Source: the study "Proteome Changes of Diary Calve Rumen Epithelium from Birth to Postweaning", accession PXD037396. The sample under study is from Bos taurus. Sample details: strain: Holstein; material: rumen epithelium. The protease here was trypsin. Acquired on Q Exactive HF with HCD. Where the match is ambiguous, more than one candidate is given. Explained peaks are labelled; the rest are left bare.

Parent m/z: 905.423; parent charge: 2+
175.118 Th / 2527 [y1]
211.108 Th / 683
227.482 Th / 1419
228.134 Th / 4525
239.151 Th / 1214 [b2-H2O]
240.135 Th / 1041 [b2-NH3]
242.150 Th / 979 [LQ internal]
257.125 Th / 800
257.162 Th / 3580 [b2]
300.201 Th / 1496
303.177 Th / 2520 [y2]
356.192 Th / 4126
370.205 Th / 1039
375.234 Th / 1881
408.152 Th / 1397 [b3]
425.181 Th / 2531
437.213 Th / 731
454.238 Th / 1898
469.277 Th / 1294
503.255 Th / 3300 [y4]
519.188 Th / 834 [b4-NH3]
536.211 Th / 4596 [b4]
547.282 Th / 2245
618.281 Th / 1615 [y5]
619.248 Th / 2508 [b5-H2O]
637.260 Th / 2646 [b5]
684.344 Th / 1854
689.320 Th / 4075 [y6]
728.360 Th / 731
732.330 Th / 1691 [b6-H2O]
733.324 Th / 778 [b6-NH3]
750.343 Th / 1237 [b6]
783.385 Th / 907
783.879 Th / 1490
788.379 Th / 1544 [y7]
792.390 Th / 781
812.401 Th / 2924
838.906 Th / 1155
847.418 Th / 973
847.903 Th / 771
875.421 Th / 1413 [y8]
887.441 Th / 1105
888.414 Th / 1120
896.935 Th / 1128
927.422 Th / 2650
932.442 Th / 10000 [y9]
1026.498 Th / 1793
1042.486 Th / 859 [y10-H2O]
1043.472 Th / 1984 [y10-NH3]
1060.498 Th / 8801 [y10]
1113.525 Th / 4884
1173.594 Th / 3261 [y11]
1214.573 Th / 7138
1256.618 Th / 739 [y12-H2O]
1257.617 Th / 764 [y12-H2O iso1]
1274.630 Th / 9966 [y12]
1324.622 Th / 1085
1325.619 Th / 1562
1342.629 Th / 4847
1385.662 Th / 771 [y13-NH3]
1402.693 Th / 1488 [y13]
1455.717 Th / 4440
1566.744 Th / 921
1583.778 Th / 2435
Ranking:
- KQC[+47.9847]QTLQGSVADAEQR (prob. 0.90)
Molecular formula: C70H120N24O30S
Source protein: KRT4 protein (KRT4, A4IFP2)
Protein positions: 384-399
Observed mass: 1808.831 Da
Order not shown by the fragments: K1-Q2, A13-E14